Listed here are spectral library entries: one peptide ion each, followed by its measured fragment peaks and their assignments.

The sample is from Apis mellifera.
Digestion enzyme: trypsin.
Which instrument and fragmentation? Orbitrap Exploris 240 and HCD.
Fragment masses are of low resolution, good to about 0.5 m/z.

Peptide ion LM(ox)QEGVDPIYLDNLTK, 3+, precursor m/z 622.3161
147.2; 42 y1
159.2; 41
175.2; 19
180.2; 28
182.2; 18
183.3; 100
184.3; 22
185.2; 35
187.2; 53
199.2; 28
200.2; 20
201.2; 32
211.2; 39
212.2; 28
213.2; 26
215.2; 29
227.2; 22
228.2; 19
229.2; 64
230.2; 31
244.3; 27
248.2; 24 y2
249.3; 38
258.2; 19
261.2; 27 b2
263.2; 22
269.2; 18
272.2; 22
276.2; 22
277.3; 28
298.3; 18
310.2; 22
315.2; 25
325.3; 21
342.2; 37
343.2; 35
344.3; 19
361.3; 19 y3 or a3
389.3; 26 b3
395.3; 18
397.3; 18
457.4; 20 y4-H2O
475.3; 26 y4
491.4; 18
492.2; 21
511.3; 25
516.4; 24
518.2; 19 b4
529.3; 18
559.3; 18
575.3; 26 b5
577.4; 18
590.4; 36 y5
591.4; 21
604.4; 20
605.4; 26
674.5; 26 y12²⁺ or b6
703.5; 35 y6
704.4; 21 y6+i
771.4; 18 b7-H2O
789.4; 40 b7
790.4; 19 b7+i
866.6; 72 y7
867.5; 39 y7+i
Reliability: high, 99%

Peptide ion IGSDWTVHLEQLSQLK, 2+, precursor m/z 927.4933
147.2; 83 y1
159.1; 92 immonium W
171.2; 51 b2
175.1; 36
183.2; 30
185.2; 25
187.2; 27
197.2; 28
199.2; 28
201.2; 27
214.2; 30
215.3; 26
216.2; 46
228.2; 37
235.2; 26
237.2; 31
240.2; 25 b3-H2O
242.2; 53 y2-H2O
243.2; 31
251.2; 44
258.2; 44 b3
260.2; 99 y2
261.2; 31
270.2; 26
311.3; 26
329.2; 28
355.3; 35 b4-H2O
370.2; 26
371.3; 67
373.3; 71 b4
385.2; 25
388.3; 30 y3
400.2; 31
418.2; 30
425.2; 25
446.2; 26
475.3; 81 y4
476.4; 26 y4+i
508.3; 42
531.3; 32 a5
548.5; 27 y9²⁺
588.5; 40 y5
589.4; 26
621.4; 30
690.4; 27 b12²⁺
699.5; 35
708.4; 37
716.6; 28 y6
821.5; 28
845.6; 53 y7
846.5; 36 y7+i
868.5; 29 a8
896.5; 65 b8
958.7; 62 y8
959.6; 25 y8+i
1009.6; 36 b9
1095.7; 100 y9
1096.7; 83 y9+i
1138.7; 33 b10
1194.8; 43 y10
1195.8; 26 y10+i
1266.7; 40 b11
1267.7; 26 b11+i
1295.8; 32 y11
Reliability: high, 99%